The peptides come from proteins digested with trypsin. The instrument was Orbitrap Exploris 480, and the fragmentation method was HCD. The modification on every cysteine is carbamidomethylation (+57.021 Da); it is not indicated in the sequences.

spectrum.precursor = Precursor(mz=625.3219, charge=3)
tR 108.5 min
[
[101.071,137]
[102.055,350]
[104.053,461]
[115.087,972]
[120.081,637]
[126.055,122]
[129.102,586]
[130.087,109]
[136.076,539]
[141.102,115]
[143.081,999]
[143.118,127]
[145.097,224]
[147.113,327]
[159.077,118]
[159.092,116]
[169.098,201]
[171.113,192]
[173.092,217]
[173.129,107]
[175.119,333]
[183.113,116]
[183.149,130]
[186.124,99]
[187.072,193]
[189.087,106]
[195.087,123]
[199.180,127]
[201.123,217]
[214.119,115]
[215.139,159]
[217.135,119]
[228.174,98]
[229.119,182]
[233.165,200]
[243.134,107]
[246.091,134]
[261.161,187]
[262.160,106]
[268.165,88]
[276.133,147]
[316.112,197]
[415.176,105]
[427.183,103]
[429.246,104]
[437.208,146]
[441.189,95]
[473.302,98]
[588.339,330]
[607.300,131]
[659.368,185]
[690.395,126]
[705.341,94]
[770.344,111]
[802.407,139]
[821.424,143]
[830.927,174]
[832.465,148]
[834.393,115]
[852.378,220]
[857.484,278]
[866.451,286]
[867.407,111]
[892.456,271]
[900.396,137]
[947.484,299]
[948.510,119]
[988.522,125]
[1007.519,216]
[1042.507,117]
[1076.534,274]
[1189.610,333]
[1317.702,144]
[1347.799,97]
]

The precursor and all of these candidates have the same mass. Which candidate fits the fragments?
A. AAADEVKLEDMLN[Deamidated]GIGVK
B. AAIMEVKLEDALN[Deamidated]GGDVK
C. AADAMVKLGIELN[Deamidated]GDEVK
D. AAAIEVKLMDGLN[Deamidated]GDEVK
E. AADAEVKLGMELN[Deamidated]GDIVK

Final answer: A, AAADEVKLEDMLN[Deamidated]GIGVK.

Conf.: 98%
Annotation: 102.055: immonium E, 104.053: immonium M, 115.087: a2+, 129.102: y1-H2O+, 130.087: y1-NH3+, 143.081: b2+, 147.113: y1+, 186.124: a3+, 214.119: b3+, 316.112: int. ADE, 473.302: y5+, 588.339: y6+, 659.368: y12++, 830.927: y15++, 832.465: y8+, 866.451: y16++, 947.484: y9+, 1042.507: b10+, 1076.534: y10+, 1189.610: y11+, 1317.702: y12+